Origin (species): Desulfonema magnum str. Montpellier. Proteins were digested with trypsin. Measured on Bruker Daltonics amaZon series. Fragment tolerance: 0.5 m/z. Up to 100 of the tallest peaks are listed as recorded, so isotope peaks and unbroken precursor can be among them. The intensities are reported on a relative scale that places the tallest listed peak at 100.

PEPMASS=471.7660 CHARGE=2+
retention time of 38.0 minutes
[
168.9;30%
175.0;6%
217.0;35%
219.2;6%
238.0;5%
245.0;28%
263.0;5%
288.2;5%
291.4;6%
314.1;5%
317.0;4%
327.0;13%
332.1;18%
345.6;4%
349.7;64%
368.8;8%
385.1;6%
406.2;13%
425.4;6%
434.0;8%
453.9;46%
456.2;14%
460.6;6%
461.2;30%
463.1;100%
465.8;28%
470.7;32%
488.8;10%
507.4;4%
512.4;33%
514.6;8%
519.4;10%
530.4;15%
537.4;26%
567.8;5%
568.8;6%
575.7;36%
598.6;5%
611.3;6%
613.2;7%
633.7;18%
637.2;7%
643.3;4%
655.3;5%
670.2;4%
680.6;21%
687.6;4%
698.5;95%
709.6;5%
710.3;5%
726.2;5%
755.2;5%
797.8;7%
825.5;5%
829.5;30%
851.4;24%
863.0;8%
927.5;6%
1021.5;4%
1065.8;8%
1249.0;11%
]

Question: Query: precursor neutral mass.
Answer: It is 941.517 Da, since (m/z − 1.00728) × 2 gives that value.

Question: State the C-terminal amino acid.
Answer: Arginine, written R.

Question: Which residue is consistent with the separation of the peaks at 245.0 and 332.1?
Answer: Between the peaks lies a gap of 87.1, matching serine (S), for which the residue mass is 87.0.

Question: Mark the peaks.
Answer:
217.0  a2
245.0  b2
288.2  y2
314.1  b3-H2O
332.1  b3
349.7  y6++
406.2  y7-H2O++
425.4  y3
463.1  precursor-H2O++
512.4  y4
611.3  y5
655.3  b6
698.5  y6
829.5  y7

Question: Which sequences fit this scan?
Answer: LMSVSHIR
Match confidence: 0.99
Also possible: none

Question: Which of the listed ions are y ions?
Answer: y2, y3, y4, y5, y6 and y7.

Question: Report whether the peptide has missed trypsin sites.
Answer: No, none.

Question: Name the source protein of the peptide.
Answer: Sulfite reductase, dissimilatory-type, subunit beta (dsrB, A0A975GSN7), residues 72 to 79.